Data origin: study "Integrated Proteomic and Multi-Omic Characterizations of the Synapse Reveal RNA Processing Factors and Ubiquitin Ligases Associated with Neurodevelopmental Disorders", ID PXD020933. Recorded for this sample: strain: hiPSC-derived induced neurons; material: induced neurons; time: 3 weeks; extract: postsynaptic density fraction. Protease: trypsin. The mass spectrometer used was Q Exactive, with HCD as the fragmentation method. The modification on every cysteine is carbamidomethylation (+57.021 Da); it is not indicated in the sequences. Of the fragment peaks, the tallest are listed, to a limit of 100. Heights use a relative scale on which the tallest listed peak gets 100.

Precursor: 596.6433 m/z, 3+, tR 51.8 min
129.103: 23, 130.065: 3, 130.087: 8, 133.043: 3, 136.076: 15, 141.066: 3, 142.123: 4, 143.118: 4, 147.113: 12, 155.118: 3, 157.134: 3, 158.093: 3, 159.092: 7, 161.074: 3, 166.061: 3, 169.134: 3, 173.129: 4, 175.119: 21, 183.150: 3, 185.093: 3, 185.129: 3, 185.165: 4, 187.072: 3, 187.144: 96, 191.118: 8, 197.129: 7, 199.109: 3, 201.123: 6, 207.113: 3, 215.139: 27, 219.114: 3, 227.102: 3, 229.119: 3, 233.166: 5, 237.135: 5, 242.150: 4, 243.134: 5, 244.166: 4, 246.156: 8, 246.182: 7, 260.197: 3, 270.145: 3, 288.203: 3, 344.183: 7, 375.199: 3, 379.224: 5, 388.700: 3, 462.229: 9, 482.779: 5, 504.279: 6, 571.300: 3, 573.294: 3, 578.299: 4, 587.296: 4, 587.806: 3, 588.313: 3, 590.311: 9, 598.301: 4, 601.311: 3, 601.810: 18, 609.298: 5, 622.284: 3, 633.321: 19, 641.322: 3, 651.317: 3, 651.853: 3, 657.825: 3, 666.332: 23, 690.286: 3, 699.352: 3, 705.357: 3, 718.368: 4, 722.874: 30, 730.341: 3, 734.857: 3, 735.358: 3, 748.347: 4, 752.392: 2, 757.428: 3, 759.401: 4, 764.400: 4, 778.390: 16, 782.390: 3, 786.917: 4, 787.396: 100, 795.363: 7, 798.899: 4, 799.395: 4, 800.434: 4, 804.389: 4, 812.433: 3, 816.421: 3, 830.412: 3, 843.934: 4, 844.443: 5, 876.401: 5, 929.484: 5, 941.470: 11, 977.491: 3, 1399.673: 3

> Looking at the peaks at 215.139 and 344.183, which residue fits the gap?
The spacing comes out at 129.044. That corresponds to glutamate (E), residue mass 129.043.

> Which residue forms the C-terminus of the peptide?
Arginine [R].

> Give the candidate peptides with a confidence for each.
TIEIEGLRGAN[Deamidated]ESLER
Posterior probability: 0.99

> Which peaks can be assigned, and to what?
158.093 is y1-17; 173.129 is internal SL-28; 175.119 is y1; 187.072 is internal EG; 187.144 is a2; 197.129 is b2-18; 201.123 is internal SL; 215.139 is b2; 243.134 is internal IE; 344.183 is b3; 504.279 is y4; 573.294 is y10^2; 578.299 is b11^2; 601.810 is y11^2; 633.321 is y5; 666.332 is y12^2; 722.874 is y13^2; 730.341 is y6-18; 748.347 is y6; 778.390 is y14-18^2; 787.396 is y14^2; 798.899 is b15-17^2; 799.395 is b15-17^2 13C; 843.934 is y15^2; 844.443 is y15^2 13C; 876.401 is y8

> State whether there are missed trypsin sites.
The number of missed sites is 1: after R8.

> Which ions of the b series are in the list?
b2, b3 and b11.

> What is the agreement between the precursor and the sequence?
Computed m/z 596.6426, giving +1.1 ppm error.